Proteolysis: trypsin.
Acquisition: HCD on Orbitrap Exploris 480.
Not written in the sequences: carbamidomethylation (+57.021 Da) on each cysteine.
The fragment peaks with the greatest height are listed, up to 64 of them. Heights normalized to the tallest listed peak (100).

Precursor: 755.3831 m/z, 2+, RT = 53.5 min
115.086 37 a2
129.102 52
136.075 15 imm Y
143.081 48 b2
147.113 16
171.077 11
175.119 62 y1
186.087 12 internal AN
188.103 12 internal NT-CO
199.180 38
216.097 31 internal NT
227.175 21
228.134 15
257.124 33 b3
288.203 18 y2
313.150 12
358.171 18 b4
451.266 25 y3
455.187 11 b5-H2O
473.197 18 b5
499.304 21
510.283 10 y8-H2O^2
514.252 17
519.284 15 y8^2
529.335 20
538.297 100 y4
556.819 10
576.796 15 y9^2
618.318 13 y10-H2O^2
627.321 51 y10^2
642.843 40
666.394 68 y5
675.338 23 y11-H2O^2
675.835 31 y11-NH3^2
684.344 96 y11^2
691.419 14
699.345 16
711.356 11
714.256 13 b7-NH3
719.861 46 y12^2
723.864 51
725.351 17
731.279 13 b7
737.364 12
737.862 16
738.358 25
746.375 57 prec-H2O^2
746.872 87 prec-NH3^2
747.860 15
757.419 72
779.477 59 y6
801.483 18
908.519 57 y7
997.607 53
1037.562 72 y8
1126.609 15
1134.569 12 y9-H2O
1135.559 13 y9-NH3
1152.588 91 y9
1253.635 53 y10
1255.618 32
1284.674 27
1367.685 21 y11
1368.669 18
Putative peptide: AANTDEELKSYLR
Confidence: very high
Also possible: n/a
Modified residues: none
Precursor error: +3.0 ppm
Share of listed intensity explained: 66%
Bonds covered: 12 of 12
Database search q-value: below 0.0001
Organism: Bacteroides intestinalis
Measured neutral mass: 1508.752 Da
Stretches of unproven order: none
Likely also present: ILGDDPVSGKPVSVK (2+, m/z 755.93): y1 147.113, b2 227.175, b5 514.252, y5 529.335, y8 801.483, y10 997.607, y13 1284.674